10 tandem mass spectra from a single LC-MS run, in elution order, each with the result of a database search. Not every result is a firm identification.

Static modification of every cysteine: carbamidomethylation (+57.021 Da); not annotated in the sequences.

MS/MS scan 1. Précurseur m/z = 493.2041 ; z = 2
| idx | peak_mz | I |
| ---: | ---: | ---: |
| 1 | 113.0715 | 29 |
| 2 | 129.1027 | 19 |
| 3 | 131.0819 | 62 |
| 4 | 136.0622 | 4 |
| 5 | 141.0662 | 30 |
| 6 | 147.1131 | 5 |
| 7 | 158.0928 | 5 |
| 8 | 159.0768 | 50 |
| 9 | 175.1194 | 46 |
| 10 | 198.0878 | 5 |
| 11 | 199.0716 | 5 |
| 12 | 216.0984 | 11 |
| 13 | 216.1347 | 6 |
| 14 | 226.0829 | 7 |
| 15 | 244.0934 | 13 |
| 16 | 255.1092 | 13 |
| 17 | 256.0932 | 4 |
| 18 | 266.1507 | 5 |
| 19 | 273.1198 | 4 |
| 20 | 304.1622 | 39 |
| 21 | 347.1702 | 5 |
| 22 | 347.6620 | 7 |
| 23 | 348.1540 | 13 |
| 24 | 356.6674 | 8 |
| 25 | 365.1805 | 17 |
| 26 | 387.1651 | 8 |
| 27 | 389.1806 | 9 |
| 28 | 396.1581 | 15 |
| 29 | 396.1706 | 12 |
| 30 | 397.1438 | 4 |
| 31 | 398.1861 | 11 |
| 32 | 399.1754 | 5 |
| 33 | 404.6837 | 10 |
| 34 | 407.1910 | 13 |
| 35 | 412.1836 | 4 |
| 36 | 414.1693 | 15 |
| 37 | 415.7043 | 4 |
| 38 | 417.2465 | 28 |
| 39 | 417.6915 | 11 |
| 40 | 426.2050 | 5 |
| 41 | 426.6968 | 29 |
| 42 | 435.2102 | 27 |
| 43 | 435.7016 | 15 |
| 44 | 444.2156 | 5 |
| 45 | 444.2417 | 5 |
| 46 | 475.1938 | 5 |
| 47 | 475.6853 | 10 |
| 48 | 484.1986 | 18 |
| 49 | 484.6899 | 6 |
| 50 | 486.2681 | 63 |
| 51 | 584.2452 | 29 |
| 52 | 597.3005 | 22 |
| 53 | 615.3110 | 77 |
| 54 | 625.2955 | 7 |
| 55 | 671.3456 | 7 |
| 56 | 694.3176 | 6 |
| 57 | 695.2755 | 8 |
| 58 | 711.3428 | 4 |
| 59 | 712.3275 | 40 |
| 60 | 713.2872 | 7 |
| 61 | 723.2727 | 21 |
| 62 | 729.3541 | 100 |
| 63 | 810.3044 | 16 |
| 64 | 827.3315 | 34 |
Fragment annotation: [(175.12, "y1"), (304.16, "y2"), (417.25, "y3"), (584.25, "y4"), (713.29, "y5"), (827.33, "y6"), (414.17, "y6 2+"), (159.08, "b2"), (273.12, "b3"), (158.09, "y1-NH3"), (486.27, "y4-H3PO4"), (615.31, "y5-H3PO4"), (695.28, "y5-H2O"), (729.35, "y6-H3PO4"), (810.30, "y6-NH3"), (365.18, "y6-H3PO4 2+"), (415.70, "y7-H3PO4 2+"), (141.07, "b2-H2O"), (255.11, "b3-H2O"), (256.09, "b3-NH3"), (131.08, "a2"), (444.22, "p-H3PO4 2+"), (484.20, "p-H2O 2+"), (484.69, "p-NH3 2+"), (198.09, "TN-H2O internal"), (216.10, "TN internal"), (226.08, "NE-H2O internal"), (244.09, "NE internal")]
What it could be:
- GTNES(+79.97)LER [99%]

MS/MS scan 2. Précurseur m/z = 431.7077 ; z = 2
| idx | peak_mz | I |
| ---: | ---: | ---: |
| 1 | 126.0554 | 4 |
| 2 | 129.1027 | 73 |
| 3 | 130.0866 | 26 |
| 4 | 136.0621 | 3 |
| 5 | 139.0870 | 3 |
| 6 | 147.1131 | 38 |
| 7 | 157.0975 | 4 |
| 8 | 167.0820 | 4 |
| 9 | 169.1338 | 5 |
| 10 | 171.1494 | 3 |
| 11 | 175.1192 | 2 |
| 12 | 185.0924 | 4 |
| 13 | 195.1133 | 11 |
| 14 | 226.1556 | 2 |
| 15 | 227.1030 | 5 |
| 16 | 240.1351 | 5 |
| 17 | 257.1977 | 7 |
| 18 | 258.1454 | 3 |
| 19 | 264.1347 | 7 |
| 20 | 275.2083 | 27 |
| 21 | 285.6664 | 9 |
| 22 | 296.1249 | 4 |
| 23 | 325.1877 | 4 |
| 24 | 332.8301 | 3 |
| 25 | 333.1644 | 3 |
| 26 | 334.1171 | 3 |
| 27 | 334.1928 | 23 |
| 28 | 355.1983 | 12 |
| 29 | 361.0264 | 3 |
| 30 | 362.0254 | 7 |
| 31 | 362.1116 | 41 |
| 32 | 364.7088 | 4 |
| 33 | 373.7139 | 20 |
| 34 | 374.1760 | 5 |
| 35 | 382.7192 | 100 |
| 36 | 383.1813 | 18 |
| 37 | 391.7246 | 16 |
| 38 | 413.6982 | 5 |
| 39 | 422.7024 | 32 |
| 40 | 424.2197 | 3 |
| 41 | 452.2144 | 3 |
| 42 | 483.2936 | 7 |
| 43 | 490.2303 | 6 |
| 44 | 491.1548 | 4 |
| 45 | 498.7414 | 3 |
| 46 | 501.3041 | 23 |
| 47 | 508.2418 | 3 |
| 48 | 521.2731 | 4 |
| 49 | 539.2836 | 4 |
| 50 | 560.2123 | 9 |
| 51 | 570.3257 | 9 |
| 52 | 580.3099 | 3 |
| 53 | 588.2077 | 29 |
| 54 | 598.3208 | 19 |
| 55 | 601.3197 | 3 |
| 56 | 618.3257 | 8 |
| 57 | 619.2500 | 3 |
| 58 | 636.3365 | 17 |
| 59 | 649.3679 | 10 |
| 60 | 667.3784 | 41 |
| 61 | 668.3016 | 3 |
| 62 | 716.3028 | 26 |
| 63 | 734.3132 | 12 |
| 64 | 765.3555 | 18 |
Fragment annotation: [(147.11, "y1"), (501.30, "y4"), (765.36, "y6"), (383.18, "y6 2+"), (362.11, "b3"), (491.15, "b4"), (619.25, "b5"), (716.30, "b6"), (129.10, "y1-H2O"), (130.09, "y1-NH3"), (226.16, "y2-H2O"), (483.29, "y4-H2O"), (667.38, "y6-H3PO4"), (334.19, "y6-H3PO4 2+"), (374.18, "y6-H2O 2+"), (167.08, "b2-H3PO4"), (264.13, "b3-H3PO4"), (521.27, "b5-H3PO4"), (618.33, "b6-H3PO4"), (334.12, "a3"), (382.72, "p-H3PO4 2+"), (422.70, "p-H2O 2+"), (227.10, "PE internal"), (240.14, "EK-H2O internal"), (258.15, "EK internal"), (355.20, "PEK internal")]
What it could be:
- PS(+79.97)PEKPK [75%]

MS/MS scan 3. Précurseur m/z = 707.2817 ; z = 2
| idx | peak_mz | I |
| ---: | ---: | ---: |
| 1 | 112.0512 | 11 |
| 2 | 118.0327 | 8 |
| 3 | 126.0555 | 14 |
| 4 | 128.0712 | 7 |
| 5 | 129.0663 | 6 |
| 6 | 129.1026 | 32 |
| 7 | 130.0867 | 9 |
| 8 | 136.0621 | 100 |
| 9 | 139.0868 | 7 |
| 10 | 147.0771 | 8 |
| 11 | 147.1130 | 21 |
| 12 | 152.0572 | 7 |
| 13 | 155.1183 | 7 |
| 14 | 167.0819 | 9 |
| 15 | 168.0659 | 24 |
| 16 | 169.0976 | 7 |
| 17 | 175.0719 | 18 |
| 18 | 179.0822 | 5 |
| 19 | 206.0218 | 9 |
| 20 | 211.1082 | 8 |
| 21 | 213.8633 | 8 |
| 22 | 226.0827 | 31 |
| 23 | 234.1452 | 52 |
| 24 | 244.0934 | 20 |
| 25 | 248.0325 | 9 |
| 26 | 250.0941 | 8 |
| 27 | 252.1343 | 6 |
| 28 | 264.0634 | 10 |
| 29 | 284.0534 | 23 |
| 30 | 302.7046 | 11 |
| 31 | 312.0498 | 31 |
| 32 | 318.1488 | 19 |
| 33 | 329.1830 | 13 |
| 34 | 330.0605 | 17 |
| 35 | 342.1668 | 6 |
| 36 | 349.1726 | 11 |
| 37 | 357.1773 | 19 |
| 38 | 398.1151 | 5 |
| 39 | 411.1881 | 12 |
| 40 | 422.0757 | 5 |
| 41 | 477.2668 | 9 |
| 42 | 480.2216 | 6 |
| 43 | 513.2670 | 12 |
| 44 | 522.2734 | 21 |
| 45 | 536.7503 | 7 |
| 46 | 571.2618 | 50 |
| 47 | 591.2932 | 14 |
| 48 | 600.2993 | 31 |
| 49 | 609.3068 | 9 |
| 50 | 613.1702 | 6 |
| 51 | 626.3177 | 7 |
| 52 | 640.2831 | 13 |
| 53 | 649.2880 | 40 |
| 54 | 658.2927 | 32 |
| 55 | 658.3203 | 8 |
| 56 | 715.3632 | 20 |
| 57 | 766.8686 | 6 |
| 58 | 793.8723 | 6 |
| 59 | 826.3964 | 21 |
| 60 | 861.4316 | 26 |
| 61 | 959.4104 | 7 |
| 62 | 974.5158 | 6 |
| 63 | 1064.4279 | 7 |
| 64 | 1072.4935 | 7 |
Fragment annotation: [(147.11, "y1"), (234.15, "y2"), (349.17, "y3"), (477.27, "y4"), (959.41, "y8"), (1072.49, "y9"), (536.75, "y9 2+"), (175.07, "b2"), (129.10, "y1-H2O"), (130.09, "y1-NH3"), (861.43, "y8-H3PO4"), (974.52, "y9-H3PO4"), (571.26, "y10-H3PO4 2+"), (244.09, "b3-H3PO4"), (357.18, "b4-H3PO4"), (147.08, "a2"), (658.29, "p-H3PO4 2+")]
What it could be:
- SSS(+79.97)ISS(+79.97)IDKDSK [60%]
- SSS(+79.97)IS(+79.97)SIDKDSK [40%]
Too few site-determining ions to place the modification firmly.

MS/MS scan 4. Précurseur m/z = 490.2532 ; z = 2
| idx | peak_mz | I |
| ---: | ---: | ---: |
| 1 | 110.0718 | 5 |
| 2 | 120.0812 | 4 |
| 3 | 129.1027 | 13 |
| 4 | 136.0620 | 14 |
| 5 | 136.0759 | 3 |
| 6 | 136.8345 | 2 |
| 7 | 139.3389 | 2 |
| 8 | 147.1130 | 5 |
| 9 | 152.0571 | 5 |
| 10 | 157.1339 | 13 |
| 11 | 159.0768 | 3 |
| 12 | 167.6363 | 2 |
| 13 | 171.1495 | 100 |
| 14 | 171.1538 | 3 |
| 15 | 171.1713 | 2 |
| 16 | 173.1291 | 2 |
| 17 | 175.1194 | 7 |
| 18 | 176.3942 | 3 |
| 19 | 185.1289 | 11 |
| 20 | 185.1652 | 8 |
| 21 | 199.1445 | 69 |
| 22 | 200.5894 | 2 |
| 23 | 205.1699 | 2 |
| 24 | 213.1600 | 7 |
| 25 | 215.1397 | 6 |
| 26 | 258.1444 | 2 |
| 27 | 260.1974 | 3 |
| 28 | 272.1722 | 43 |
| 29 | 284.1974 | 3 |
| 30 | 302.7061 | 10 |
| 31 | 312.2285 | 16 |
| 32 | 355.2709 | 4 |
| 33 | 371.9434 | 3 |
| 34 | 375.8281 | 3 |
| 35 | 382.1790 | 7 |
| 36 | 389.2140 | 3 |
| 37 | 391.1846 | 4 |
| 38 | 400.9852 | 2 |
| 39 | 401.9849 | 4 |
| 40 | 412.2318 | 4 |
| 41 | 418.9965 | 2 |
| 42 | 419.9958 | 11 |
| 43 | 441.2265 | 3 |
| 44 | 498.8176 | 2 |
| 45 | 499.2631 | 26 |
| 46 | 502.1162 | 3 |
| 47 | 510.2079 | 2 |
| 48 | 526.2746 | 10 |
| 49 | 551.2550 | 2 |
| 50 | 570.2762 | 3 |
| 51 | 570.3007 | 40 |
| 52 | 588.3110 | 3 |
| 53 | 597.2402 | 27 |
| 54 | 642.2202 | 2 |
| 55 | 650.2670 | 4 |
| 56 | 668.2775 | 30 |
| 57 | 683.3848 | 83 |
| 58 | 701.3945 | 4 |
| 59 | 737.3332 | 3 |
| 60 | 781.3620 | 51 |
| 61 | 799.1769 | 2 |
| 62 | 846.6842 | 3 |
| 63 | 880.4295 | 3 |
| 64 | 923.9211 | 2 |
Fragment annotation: [(175.12, "y1"), (272.17, "y2"), (510.21, "y4"), (597.24, "y5"), (668.28, "y6"), (781.36, "y7"), (391.18, "y7 2+"), (880.43, "y8"), (199.14, "b2"), (312.23, "b3"), (412.23, "y4-H3PO4"), (499.26, "y5-H3PO4"), (570.30, "y6-H3PO4"), (650.27, "y6-H2O"), (683.38, "y7-H3PO4"), (382.18, "y7-H2O 2+"), (171.15, "a2"), (157.13, "LA-CO internal"), (159.08, "AS internal"), (185.13, "LA internal"), (185.17, "VL-CO internal"), (213.16, "VL internal"), (284.20, "VLA internal")]
What it could be:
- VVLASAS(+79.97)PR [99%]

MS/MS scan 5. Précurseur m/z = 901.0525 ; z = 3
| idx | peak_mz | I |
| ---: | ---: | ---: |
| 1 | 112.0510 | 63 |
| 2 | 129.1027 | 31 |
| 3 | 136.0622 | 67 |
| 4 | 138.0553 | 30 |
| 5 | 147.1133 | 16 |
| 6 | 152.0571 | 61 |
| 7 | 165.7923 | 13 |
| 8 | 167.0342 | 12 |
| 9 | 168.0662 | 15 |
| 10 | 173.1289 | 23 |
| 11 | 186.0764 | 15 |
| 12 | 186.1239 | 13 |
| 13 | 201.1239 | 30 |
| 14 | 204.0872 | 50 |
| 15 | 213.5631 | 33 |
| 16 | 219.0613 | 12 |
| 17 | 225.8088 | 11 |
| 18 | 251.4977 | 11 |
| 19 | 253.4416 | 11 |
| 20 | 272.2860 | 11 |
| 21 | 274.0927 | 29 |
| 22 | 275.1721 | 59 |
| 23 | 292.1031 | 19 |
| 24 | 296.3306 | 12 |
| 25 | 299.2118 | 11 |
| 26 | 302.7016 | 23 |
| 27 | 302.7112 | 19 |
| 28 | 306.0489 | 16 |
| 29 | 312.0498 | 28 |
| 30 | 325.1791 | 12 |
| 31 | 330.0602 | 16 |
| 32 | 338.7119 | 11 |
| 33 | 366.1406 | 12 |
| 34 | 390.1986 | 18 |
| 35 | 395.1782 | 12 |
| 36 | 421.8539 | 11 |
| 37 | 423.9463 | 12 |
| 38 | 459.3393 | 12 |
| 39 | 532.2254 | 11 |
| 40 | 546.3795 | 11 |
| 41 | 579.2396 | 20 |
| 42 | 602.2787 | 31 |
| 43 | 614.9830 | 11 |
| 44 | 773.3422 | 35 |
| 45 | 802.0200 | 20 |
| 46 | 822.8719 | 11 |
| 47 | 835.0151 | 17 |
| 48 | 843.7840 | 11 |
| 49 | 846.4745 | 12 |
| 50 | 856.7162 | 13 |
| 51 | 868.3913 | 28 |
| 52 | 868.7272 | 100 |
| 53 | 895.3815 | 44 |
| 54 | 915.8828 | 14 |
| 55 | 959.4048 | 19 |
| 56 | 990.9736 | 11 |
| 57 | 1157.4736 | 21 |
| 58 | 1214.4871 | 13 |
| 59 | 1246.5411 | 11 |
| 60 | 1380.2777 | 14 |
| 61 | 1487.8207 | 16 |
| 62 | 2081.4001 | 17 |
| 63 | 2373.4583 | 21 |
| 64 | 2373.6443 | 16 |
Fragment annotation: [(147.11, "y1"), (275.17, "y3"), (390.20, "y4"), (602.28, "y6"), (773.34, "y8"), (959.40, "y10"), (201.12, "b2"), (532.23, "b5"), (129.10, "y1-H2O"), (1157.47, "y12-H3PO4"), (579.24, "y12-H3PO4 2+"), (915.88, "y18-H3PO4 2+"), (173.13, "a2"), (868.39, "p-H3PO4 3+"), (895.38, "p-NH3 3+")]
What it could be:
- LSTDDLKTEEEGKT(+79.97)DGEGNPDDGAK [90%]

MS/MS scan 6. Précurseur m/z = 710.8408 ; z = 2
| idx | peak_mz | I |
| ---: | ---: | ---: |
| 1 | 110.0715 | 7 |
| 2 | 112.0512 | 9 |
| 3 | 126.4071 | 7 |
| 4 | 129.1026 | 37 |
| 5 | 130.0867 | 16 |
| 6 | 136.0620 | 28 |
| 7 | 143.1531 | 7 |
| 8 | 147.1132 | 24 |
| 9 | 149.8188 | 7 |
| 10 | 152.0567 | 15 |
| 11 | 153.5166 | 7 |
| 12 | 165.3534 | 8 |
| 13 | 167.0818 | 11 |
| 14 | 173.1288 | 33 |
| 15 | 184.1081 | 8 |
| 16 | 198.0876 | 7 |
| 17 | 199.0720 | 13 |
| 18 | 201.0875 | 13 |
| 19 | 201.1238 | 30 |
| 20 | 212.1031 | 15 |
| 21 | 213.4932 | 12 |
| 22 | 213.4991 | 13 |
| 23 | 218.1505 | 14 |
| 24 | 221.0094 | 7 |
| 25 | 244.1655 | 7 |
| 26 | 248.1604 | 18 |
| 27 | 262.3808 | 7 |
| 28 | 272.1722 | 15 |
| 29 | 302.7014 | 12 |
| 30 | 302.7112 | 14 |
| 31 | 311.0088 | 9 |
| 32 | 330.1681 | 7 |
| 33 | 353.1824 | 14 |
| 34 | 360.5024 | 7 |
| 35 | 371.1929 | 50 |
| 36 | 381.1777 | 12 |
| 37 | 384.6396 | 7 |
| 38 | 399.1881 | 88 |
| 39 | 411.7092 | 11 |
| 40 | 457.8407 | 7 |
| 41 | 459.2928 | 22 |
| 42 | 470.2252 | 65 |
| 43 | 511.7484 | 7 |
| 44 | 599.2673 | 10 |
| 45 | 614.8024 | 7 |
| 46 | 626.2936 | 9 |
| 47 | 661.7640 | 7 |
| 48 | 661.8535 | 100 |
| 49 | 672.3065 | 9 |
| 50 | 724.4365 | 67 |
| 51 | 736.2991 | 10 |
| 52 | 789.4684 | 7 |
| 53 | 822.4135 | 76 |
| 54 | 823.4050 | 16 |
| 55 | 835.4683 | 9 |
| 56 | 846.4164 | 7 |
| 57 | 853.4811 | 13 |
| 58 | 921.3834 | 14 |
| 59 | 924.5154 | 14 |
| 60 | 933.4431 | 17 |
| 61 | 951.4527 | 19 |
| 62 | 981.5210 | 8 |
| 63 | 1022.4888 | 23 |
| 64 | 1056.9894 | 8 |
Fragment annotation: [(147.11, "y1"), (459.29, "y4"), (626.29, "y5"), (822.41, "y7"), (411.71, "y7 2+"), (951.45, "y8"), (1022.49, "y9"), (511.75, "y9 2+"), (199.07, "b2"), (399.19, "b4"), (470.23, "b5"), (599.27, "b6"), (129.10, "y1-H2O"), (130.09, "y1-NH3"), (724.44, "y7-H3PO4"), (853.48, "y8-H3PO4"), (933.44, "y8-H2O"), (924.52, "y9-H3PO4"), (381.18, "b4-H2O"), (371.19, "a4"), (661.85, "p-H3PO4 2+"), (173.13, "SL-CO internal"), (201.09, "AE internal"), (201.12, "SL internal")]
What it could be:
- (-17.03)-QSSLAEPVS(+79.97)PSKK [98%]

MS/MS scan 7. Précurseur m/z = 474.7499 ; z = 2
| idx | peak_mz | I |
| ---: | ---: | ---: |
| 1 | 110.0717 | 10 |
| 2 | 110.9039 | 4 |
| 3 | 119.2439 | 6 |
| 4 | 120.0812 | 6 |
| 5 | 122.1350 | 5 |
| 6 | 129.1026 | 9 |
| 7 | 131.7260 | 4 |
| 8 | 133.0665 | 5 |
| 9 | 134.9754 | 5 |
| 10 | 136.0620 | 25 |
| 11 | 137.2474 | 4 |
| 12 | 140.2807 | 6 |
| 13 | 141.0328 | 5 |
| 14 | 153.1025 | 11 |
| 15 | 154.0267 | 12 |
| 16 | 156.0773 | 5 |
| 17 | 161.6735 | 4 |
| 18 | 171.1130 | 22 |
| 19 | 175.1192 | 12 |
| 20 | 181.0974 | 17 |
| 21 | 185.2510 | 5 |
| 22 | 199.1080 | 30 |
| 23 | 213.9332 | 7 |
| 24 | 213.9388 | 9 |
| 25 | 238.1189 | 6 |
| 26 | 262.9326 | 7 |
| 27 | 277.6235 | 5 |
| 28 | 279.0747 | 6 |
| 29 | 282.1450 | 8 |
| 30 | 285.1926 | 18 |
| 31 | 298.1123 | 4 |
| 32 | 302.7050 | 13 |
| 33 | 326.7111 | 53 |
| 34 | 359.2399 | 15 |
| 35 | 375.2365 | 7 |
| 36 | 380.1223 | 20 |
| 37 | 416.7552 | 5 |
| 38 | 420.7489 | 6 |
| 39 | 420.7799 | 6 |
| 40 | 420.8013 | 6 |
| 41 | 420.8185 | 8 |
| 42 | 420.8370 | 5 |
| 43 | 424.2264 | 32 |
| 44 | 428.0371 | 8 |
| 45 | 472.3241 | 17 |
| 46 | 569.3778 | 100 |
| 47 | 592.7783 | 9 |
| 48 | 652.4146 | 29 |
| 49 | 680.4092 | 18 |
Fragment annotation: [(175.12, "y1"), (359.24, "y3"), (472.32, "y4"), (569.38, "y5"), (285.19, "y5 2+"), (424.23, "y7 2+"), (199.11, "b2"), (380.12, "b3"), (652.41, "y6-H3PO4"), (326.71, "y6-H3PO4 2+"), (375.24, "y7-H3PO4 2+"), (181.10, "b2-H2O"), (282.15, "b3-H3PO4"), (171.11, "a2"), (279.07, "PT(+79.97) internal")]
What it could be:
- TPT(+79.97)PLALR [99%]

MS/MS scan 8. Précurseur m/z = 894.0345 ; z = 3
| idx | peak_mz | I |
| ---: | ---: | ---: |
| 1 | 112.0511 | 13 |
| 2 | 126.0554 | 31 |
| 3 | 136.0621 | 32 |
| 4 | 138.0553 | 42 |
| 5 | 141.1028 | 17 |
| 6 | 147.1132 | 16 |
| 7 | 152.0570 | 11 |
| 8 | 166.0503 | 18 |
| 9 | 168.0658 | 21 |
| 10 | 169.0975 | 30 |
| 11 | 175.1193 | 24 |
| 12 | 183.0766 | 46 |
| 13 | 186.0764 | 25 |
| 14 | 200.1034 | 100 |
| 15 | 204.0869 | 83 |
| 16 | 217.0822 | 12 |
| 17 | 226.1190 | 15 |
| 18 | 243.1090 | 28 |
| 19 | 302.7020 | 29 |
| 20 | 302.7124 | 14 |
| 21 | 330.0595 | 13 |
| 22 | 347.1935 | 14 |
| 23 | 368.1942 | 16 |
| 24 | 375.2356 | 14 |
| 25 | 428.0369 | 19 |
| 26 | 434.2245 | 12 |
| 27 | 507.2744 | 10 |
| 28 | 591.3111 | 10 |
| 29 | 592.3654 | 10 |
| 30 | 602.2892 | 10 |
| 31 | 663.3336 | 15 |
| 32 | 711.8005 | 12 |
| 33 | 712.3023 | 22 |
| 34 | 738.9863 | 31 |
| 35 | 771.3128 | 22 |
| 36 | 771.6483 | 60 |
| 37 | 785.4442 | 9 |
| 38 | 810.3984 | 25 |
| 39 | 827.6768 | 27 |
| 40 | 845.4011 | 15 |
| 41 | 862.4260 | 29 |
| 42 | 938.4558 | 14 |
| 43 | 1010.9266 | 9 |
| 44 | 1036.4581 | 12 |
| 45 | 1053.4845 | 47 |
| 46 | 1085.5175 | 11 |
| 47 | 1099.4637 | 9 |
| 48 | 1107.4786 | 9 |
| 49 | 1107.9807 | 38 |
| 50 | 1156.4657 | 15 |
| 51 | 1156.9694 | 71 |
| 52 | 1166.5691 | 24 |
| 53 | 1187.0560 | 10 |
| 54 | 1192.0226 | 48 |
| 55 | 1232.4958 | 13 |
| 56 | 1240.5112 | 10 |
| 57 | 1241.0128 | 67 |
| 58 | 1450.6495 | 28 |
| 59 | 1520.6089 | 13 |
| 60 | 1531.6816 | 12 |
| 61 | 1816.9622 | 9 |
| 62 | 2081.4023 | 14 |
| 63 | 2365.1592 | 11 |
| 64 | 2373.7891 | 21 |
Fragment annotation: [(147.11, "y1"), (347.19, "y3"), (434.22, "y4"), (663.33, "y6"), (810.40, "y7"), (938.46, "y8"), (1053.48, "y9"), (1166.57, "y10"), (243.11, "b2"), (1036.46, "y9-NH3")]
What it could be:
- NQS(+79.97)EEQSEASSEQLDQFTQSAEK [25%]
- NQSEEQSEAS(+79.97)SEQLDQFTQSAEK [20%]
- NQSEEQS(+79.97)EASSEQLDQFTQSAEK [20%]
- NQSEEQSEASS(+79.97)EQLDQFTQSAEK [20%]
Too few site-determining ions to place the modification firmly.

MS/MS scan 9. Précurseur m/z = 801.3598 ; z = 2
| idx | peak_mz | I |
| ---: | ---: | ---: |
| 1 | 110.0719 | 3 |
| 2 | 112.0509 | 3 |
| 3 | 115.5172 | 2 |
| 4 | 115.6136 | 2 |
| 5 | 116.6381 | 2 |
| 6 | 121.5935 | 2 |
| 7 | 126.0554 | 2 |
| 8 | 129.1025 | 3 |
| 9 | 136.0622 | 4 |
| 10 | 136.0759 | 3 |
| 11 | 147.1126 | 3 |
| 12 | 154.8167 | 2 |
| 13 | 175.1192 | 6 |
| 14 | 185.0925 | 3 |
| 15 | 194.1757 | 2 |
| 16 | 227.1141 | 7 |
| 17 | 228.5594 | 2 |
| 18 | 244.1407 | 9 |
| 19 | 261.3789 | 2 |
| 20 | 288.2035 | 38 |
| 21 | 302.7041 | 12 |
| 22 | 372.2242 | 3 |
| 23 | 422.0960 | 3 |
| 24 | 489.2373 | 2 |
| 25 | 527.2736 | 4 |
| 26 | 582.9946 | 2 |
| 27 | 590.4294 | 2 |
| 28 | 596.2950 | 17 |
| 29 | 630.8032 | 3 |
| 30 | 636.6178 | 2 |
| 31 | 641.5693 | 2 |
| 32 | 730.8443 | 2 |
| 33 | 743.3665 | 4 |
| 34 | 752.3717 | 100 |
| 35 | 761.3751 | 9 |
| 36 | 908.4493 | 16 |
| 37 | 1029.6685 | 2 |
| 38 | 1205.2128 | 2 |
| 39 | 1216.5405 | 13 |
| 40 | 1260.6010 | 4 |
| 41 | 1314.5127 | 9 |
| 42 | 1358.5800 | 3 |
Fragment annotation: [(175.12, "y1"), (288.20, "y2"), (908.45, "y8"), (1358.58, "y11"), (244.14, "b2"), (527.27, "b4"), (1314.51, "b11"), (489.24, "y9-H3PO4 2+"), (1260.60, "y11-H3PO4"), (630.80, "y11-H3PO4 2+"), (227.11, "b2-NH3"), (596.30, "b5-H3PO4"), (1216.54, "b11-H3PO4"), (752.37, "p-H3PO4 2+"), (185.09, "PS internal"), (136.08, "immonium Y")]
What it could be:
- SRPWS(+79.97)PSASYDLR [90%]

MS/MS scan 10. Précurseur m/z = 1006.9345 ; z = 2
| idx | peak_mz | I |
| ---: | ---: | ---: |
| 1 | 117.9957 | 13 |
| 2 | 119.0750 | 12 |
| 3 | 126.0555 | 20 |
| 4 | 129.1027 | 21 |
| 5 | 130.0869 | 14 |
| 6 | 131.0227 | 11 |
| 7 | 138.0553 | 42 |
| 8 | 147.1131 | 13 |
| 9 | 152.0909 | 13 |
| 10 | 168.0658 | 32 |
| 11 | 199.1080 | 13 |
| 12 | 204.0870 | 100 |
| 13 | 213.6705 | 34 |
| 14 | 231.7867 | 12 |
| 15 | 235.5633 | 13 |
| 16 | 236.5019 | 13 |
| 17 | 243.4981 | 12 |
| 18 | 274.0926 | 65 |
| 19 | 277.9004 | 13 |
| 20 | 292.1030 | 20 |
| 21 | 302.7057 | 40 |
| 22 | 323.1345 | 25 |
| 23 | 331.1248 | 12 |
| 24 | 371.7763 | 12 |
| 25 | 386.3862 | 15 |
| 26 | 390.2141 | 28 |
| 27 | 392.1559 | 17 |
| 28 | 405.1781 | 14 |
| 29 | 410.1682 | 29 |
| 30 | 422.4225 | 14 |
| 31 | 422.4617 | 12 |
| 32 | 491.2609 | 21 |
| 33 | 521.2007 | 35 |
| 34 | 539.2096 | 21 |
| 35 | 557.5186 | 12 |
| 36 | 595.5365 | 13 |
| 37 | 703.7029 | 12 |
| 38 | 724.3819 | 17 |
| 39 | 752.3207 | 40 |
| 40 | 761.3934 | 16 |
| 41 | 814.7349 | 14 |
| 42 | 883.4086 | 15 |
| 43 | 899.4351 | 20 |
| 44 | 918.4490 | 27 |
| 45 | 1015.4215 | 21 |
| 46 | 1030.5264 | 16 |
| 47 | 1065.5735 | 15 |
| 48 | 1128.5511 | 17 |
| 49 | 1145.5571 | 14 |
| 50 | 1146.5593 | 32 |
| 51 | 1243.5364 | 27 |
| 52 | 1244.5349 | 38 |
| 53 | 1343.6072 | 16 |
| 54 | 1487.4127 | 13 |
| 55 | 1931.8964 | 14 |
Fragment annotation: [(147.11, "y1"), (390.21, "y3"), (491.26, "y4"), (761.39, "y8"), (1015.42, "y10"), (1243.54, "y12"), (129.10, "y1-H2O"), (130.09, "y1-NH3"), (1030.53, "y11-H3PO4"), (1145.56, "y12-H3PO4"), (323.13, "b3-H2O"), (410.17, "b4-H2O"), (539.21, "b5-H2O"), (752.32, "b7-H2O"), (199.11, "a2"), (331.12, "NSE internal"), (1244.53, "y12 13C")]
What it could be:
- EPNSENVDISS(+79.97)GGGVTGWK [45%]
- EPNSENVDIS(+79.97)SGGGVTGWK [40%]
Too few site-determining ions to place the modification firmly.

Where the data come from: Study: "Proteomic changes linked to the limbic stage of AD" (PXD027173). The biological material was derived from Homo sapiens. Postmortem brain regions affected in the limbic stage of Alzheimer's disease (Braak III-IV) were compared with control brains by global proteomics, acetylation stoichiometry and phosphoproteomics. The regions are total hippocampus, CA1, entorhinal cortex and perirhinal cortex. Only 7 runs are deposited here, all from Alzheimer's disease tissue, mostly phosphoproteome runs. Conditions of this sample: material: brain tissue, hippocampal formation; clinical group: Alzheimer's disease (Braak stage III-IV); extract: Fe(III)-IMAC phosphopeptide enrichment. The peptides come from proteins digested with trypsin. Spectra were recorded on Q Exactive HF using HCD fragmentation.